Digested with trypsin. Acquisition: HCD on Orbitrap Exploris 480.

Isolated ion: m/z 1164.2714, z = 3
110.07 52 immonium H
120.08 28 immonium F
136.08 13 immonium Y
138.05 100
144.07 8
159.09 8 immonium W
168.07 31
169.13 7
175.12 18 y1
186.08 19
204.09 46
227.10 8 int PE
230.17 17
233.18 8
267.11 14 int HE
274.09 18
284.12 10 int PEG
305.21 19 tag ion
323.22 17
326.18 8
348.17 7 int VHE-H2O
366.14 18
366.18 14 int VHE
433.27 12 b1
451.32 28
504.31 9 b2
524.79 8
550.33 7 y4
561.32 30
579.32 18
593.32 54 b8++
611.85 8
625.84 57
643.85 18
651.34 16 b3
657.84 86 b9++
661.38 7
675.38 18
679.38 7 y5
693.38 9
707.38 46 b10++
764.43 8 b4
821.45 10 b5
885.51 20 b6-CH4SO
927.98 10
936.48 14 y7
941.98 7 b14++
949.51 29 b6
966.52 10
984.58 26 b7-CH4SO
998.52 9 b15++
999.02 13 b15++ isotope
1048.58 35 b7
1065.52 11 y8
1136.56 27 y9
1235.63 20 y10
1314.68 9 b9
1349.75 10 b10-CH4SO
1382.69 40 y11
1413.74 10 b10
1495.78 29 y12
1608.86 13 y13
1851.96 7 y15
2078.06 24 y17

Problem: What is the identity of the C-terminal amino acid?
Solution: R, arginine.

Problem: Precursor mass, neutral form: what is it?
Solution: That works out to 3489.792 Da: (m/z − 1.00728) × 3.

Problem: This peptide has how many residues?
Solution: 27 residues long.

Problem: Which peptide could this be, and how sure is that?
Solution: [+304.2071]-QAM[+15.9949]LGQVHEVPEGWLIFVAEQEELYVR
P(correct): 99%

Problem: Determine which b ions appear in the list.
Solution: b1, b2, b3, b4, b5, b6, b7, b8, b9, b10, b14 and b15.